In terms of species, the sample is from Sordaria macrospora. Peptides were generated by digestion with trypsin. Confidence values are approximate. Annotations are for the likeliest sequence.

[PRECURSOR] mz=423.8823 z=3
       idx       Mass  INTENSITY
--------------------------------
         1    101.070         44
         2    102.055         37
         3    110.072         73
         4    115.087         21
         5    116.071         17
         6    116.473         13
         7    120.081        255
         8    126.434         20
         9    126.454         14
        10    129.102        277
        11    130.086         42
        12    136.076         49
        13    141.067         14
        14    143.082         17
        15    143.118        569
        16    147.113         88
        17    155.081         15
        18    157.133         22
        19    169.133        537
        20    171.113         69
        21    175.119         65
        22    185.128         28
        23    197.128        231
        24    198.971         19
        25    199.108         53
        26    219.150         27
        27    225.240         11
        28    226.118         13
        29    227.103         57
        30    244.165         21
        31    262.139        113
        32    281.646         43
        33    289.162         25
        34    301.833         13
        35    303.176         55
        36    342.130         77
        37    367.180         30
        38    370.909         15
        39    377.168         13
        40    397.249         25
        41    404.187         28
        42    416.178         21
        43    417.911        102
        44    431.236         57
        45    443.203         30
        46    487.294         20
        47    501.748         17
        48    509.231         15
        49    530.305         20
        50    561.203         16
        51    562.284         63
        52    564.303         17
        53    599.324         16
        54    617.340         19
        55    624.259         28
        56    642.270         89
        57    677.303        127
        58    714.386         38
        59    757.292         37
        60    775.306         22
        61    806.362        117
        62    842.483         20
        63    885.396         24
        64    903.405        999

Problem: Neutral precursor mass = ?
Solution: 1268.625 Da. Working: subtract the proton mass 1.00728 from the m/z, then multiply by 3.

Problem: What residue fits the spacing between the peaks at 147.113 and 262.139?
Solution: Measured gap 115.026 versus residue mass 115.027: a match to aspartate (D).

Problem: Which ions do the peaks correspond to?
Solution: 147.113 = y1; 262.139 = y2; 377.168 = y3; 562.284 = y5; 281.646 = y5^2; 677.303 = y6; 806.362 = y7; 903.405 = y8; 501.748 = y9^2; 367.180 = y10^3; 171.113 = b2; 129.102 = y1-H2O; 130.086 = y1-NH3; 885.396 = y8-H2O; 443.203 = y8-H2O^2; 143.118 = a2; 169.133 = int. PV-CO; 197.128 = int. PV; 199.108 = int. PE-CO; 227.103 = int. PE; 342.130 = int. PED; 416.178 = int. DGKD; 642.270 = int. PEDGKD; 102.055 = immonium E

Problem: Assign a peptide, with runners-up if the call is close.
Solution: GIPVPEDGKDDK
Confidence: confident